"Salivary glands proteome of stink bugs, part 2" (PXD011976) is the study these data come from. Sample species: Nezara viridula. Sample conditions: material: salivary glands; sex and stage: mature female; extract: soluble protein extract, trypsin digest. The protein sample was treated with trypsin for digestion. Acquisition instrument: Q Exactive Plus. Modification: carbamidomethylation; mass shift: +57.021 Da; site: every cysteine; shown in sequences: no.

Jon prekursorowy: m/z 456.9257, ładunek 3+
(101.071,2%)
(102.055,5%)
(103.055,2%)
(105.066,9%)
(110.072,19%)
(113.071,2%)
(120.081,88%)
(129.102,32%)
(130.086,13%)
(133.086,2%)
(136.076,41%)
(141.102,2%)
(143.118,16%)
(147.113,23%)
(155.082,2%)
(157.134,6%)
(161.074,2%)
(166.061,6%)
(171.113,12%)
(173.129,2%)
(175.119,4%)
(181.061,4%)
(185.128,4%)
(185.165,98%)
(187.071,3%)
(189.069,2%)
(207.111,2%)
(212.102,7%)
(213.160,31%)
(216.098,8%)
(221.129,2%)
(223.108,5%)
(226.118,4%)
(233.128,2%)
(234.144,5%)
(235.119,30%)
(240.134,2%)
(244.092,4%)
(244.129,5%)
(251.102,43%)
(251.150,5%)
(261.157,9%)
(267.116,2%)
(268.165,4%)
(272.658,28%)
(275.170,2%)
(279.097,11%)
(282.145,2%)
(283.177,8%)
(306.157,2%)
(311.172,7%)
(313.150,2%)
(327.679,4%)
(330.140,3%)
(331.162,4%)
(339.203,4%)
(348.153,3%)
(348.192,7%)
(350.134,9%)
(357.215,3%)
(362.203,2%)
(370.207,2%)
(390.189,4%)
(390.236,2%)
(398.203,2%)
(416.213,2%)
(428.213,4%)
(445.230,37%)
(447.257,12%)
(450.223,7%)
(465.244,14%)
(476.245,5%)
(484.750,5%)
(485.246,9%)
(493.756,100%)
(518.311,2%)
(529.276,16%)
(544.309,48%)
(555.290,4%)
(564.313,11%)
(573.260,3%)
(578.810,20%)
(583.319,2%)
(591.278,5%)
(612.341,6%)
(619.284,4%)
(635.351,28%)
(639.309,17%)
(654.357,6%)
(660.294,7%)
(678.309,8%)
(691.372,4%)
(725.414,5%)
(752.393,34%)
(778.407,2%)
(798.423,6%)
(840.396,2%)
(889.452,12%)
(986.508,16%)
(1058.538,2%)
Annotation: 147.113 (y1 +K); 275.170 (y2 +Q); 362.203 (y3 +S); 476.245 (y4 +N); 639.309 (y5 +Y); 752.393 (y6 +L); 889.452 (y7 +H); 445.230 (y7++); 986.508 (y8 +P); 493.756 (y8++); 529.276 (y9++ +A); 578.810 (y10++ +V); 635.351 (y11++ +I); 213.160 (b2 +VI); 129.102 (y1-H2O); 130.086 (y1-NH3); 484.750 (y8-H2O++); 485.246 (y8-NH3++); 185.165 (a2); 143.118 (VA-CO internal); 171.113 (VA internal); 216.098 (SQ internal); 235.119 (PH internal); 251.150 (HL internal); 268.165 (VAP internal); 306.157 (APH internal); 330.140 (NSQ internal); 101.071 (imm. Q); 110.072 (imm. H); 136.076 (imm. Y)
Likeliest peptide: VIVAPHLYNSQK
Assignment confidence: firm
Next best: none
Mods: none
Molecular formula: C63H101N17O17
Calculated mass: 1367.7561 Da
Error: -0.6 ppm
Explained intensity: 56%
Backbone bonds with an ion: 11 of 11
Organism: Nezara viridula
Precursor neutral mass: 1367.755 Da